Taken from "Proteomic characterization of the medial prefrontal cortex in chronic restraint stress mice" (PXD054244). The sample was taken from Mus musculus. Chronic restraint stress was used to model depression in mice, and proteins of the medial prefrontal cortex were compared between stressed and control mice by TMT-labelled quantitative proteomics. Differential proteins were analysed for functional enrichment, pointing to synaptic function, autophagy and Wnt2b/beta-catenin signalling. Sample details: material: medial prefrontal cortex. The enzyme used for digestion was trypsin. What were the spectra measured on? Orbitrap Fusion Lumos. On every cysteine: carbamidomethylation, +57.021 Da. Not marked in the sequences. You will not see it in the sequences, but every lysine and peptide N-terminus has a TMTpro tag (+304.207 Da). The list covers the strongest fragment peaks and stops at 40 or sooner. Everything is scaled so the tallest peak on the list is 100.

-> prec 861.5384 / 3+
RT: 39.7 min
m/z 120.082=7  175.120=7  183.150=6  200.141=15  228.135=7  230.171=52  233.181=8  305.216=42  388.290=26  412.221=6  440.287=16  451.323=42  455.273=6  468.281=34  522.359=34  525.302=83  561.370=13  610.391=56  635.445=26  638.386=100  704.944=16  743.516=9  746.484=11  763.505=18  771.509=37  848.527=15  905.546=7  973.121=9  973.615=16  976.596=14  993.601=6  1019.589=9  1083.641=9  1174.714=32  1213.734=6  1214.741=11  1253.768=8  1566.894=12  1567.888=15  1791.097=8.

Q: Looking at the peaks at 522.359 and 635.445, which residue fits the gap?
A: Here the gap is 113.086, a match for leucine or isoleucine (L/I) with its residue mass of 113.084.

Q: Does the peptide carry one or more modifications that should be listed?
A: No modification to report.

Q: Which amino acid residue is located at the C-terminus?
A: K = lysine.

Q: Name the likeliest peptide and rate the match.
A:
* YGIPIGAKPTNVQLAK: 99%

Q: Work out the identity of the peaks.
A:
y1 451.323
y2 522.359
y3 635.445
y4 763.505
y8 1174.714
y13²⁺ 973.121
b1 468.281
b2 525.302
b3 638.386
b5 848.527
b6 905.546
b8²⁺ 704.944
y4-NH3 746.484
a1 440.287
a3 610.391
VQ-CO internal 200.141
VQ internal 228.135
PTNV internal 412.221
GAK internal 561.370
PIGAK internal 771.509
cleaved tag 305.216
y13²⁺+i 973.615

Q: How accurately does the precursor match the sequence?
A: Referenced to the computed m/z of 861.5332, the error is +6.1 ppm.

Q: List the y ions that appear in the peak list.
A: y1, y2, y3, y4, y8 and y13.

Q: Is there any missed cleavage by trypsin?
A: Missed sites: 0.